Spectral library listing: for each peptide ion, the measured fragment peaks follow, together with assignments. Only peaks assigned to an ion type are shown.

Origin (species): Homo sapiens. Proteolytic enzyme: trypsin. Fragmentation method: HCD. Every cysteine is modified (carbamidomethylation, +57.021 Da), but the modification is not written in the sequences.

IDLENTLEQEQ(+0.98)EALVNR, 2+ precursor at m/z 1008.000
175.119 / 13 (y1)
201.123 / 12 (a2)
215.139 / 5 (internal-TL)
216.098 / 8 (internal-NT)
229.118 / 26 (b2)
243.134 / 14 (internal-LE)
244.093 / 4 (internal-EN)
272.136 / 9 (y2-NH3)
289.162 / 51 (y2)
327.129 / 9 (internal-ENT-H2O)
342.203 / 22 (b3)
345.140 / 5 (internal-ENT)
357.176 / 11 (internal-LEN)
358.160 / 15 (internal-DLE)
388.230 / 50 (y3)
443.248 / 6 (a4)
458.224 / 8 (internal-LENT)
471.246 / 12 (b4)
501.314 / 36 (y4)
572.352 / 41 (y5)
585.292 / 4 (b5)
668.323 / 19 (b6-H2O)
669.315 / 15 (b6-NH3)
686.336 / 16 (b6)
701.395 / 27 (y6)
781.412 / 8 (b7-H2O)
782.399 / 12 (b7-NH3)
830.436 / 36 (y7)
911.432 / 7 (b8-NH3)
928.464 / 4 (b8)
941.468 / 6 (y8-H2O)
959.479 / 46 (y8)
999.000 / 4 (prec-H2O^2+)
1069.526 / 14 (y9-H2O)
1070.511 / 18 (y9-NH3)
1087.537 / 66 (y9)
1198.569 / 19 (y10-H2O)
1216.581 / 100 (y10)
1329.667 / 55 (y11)
1412.705 / 6 (y12-H2O)
1430.712 / 26 (y12)
1526.758 / 5 (y13-H2O)
1527.738 / 11 (y13-NH3)
1544.760 / 26 (y13)
1673.801 / 6 (y14)
Probability correct: 0.99

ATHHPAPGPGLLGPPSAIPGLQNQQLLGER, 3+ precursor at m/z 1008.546
155.082 / 3 (b2-H2O)
175.119 / 4 (y1)
264.135 / 2 (internal-PPS-H2O)
282.145 / 3 (internal-PPS)
310.151 / 3 (b3)
353.183 / 6 (internal-PPSA)
361.183 / 12 (y3)
396.224 / 3 (internal-PGLQ)
419.215 / 4 (a4)
438.272 / 4 (internal-PGLLG)
447.210 / 9 (b4)
462.229 / 4 (b10^2+)
466.267 / 10 (internal-PPSAI)
474.268 / 6 (y4)
518.771 / 8 (b11^2+)
523.288 / 9 (internal-PSAIPG)
575.313 / 4 (b12^2+)
603.824 / 10 (b13^2+)
615.301 / 15 (b6)
652.351 / 9 (b14^2+)
668.356 / 4 (y12-NH3^2+)
676.868 / 76 (y12^2+)
700.875 / 5 (b15^2+)
715.411 / 5 (y6)
733.412 / 7 (y13^2+)
735.387 / 6 (b16-H2O^2+)
744.392 / 8 (b16^2+)
769.373 / 3 (b8)
770.905 / 31 (b17-H2O^2+)
779.911 / 38 (b17^2+)
827.447 / 4 (b18-H2O^2+)
836.453 / 60 (b18^2+)
843.469 / 4 (y7)
909.499 / 20 (y17^2+)
923.452 / 2 (b10)
938.008 / 5 (y18^2+)
957.513 / 9 (y8)
1036.535 / 9 (b11)
1085.573 / 8 (y9)
1149.619 / 22 (b12)
1205.173 / 3 (y24^2+)
1205.671 / 5 (y24^2+ isotope)
1206.640 / 29 (b13)
1255.677 / 6 (y11)
1335.708 / 4 (y12-NH3)
1352.731 / 100 (y12)
1465.815 / 6 (y13)
1558.811 / 3 (b17)
1643.910 / 2 (a18)
1671.902 / 16 (b18)
1720.939 / 3 (y16)
Probability correct: 0.99